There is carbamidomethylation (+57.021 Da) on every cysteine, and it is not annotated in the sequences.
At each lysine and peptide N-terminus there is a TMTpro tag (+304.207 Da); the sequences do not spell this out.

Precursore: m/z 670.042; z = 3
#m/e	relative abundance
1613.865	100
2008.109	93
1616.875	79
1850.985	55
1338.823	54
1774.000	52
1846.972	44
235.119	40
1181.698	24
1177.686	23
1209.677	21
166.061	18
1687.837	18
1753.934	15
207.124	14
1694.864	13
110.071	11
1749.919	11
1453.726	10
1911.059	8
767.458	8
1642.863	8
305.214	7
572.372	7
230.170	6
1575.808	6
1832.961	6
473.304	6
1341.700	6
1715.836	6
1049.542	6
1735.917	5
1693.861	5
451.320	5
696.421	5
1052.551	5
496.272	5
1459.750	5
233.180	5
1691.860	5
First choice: PHPYPALTPEQK plus a sodium ion in place of a proton (+21.982 Da), site not determined (speculative)
Measured neutral mass: 2007.104 Da
Assignments: 110.071 imm(H) | 305.214 whole tag | 451.320 y1 | 1209.677 y8 | 2008.109 precursor

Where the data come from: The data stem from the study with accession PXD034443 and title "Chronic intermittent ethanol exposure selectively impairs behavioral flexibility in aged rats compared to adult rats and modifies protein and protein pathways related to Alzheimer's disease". Sample source (organism): Rattus norvegicus. Experimental condition: material: hippocampus; time: aged (70 weeks old at start); tmt mix: ethanol gavage and water gavage rats; fraction: 10. Proteins were subjected to digestion with trypsin. Analysis was carried out on Q Exactive HF.